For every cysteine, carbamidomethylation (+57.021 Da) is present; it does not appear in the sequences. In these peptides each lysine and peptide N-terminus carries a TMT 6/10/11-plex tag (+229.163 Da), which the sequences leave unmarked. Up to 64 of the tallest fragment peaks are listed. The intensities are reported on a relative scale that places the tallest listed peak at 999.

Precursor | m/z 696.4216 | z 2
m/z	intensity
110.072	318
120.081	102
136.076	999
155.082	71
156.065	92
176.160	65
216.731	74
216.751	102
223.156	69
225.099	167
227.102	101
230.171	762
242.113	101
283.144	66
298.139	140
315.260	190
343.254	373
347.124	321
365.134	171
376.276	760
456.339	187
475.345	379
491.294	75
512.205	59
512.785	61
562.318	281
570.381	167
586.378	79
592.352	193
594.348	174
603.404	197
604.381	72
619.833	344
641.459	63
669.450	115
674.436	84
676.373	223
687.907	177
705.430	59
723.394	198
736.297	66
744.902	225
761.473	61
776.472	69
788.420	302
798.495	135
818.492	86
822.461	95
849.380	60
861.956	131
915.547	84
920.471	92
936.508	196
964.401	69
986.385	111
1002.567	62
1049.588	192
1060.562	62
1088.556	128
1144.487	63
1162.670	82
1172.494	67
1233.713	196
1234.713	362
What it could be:
1. LLNVESMK 0.99
PTMs: only the fixed ones | Molecular formula: C56[13C]8H112N12[15N]2O17S | Precursor error: +1.9 ppm | Matched intensity: 34% | Bond coverage: 6 of 7 | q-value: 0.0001 | From protein: TBC1 domain family, member 15 (Tbc1d15, F7EZ89) | Location: 332-339 | Precursor neutral mass: 1390.829 Da | Stretches of unproven order: S6-M7
Fragment ions: 230.17 -> cleaved tag, 315.26 -> a1, 343.25 -> b1, 376.28 -> y1, 456.34 -> b2, 570.38 -> b3, 594.35 -> y3, 641.46 -> a4, 669.45 -> b4, 687.91 -> parent-17(2+), 723.39 -> y4, 798.50 -> b5, 822.46 -> y5, 936.51 -> y6, 1049.59 -> y7

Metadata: The sample under study is from Rattus norvegicus. Sample conditions: material: adenohypophysis; multiplexed conditions: negative control and GnRH (gonadorelin) treated. Digestion was done with trypsin. Instrument: Q Exactive HF, HCD.